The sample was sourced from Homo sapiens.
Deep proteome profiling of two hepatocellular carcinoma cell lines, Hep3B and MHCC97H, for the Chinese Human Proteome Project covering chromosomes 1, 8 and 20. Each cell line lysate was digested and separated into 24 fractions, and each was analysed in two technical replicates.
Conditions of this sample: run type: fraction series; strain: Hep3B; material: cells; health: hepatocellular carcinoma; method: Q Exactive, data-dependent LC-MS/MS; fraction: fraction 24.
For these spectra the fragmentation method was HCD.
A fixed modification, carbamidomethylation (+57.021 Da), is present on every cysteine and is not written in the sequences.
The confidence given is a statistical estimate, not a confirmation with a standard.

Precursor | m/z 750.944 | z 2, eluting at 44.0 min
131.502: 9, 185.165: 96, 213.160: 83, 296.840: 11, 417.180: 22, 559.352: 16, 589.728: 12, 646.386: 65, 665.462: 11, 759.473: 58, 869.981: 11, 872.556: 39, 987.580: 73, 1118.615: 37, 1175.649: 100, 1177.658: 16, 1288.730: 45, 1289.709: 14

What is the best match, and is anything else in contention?
VLLGMDILSALVTR
Match confidence: 99%
Close rivals: n/a

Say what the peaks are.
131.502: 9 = none, 185.165: 96 = a2, 213.160: 83 = b2, 296.840: 11 = none, 417.180: 22 = internal-LGMD, 559.352: 16 = y5, 589.728: 12 = none, 646.386: 65 = y6, 665.462: 11 = none, 759.473: 58 = y7, 869.981: 11 = none, 872.556: 39 = y8, 987.580: 73 = y9, 1118.615: 37 = y10, 1175.649: 100 = y11, 1177.658: 16 = none, 1288.730: 45 = y12, 1289.709: 14 = none